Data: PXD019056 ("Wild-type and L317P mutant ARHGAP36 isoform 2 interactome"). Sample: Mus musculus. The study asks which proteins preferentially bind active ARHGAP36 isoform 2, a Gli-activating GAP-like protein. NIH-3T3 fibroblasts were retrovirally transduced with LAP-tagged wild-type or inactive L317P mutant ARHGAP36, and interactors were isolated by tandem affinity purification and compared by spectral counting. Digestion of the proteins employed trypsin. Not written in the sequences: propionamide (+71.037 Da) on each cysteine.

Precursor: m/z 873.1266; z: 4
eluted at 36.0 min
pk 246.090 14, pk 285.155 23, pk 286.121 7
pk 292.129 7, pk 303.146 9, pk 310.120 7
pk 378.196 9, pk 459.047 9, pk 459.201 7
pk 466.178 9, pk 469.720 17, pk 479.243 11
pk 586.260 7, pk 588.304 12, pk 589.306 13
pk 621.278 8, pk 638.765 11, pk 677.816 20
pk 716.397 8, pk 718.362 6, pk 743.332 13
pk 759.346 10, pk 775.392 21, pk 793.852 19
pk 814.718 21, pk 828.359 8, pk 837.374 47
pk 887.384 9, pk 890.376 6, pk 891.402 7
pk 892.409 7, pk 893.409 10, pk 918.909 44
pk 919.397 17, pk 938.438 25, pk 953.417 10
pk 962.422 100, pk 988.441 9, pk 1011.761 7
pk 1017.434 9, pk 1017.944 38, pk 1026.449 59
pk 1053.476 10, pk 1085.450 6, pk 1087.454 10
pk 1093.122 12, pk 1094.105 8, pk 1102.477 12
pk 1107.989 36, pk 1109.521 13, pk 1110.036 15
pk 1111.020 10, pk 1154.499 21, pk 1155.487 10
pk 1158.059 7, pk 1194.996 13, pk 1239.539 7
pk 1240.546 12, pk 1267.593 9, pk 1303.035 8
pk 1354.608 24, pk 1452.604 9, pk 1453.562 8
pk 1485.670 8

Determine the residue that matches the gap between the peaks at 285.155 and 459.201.
The gap equals 174.046 and corresponds to cysteine (C) with propionamide, which has a residue mass of 174.046.

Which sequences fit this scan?
1. NVACKNGQTNCYQSYSTMSITDCRETGSSK (very likely, 90%)

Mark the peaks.
962.42 = y17++; 1026.45 = y18++; 837.37 = y15++; 918.91 = y16++; 1017.94 = y18-NH3++; 1107.99 = y19++; 938.44 = y8; 1354.61 = y12; 285.16 = b3; 1154.50 = y10; 677.82 = y12++; 793.85 = y14++; 469.72 = y8++; 246.09 = internal AC; 1195.00 = y20++; 743.33 = y13++; 479.24 = y5; 1053.48 = y9; 953.42 = y17-H2O++; 1017.43 = y18-H2O++; 303.15 = internal CK; 378.20 = y4; 1267.59 = y11; 828.36 = y15-H2O++; 1485.67 = y13; 459.20 = b4; 292.13 = internal YQ

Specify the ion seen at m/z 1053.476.
The m/z 1053.476 peak is y9, meaning the last 9 residues (DCRETGSSK), charge 1+.

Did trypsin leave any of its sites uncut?
The peptide has 2, after K5 and R24.

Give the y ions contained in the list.
y4, y5, y8, y9, y10, y11, y12, y13, y14, y15, y16, y17, y18, y19 and y20.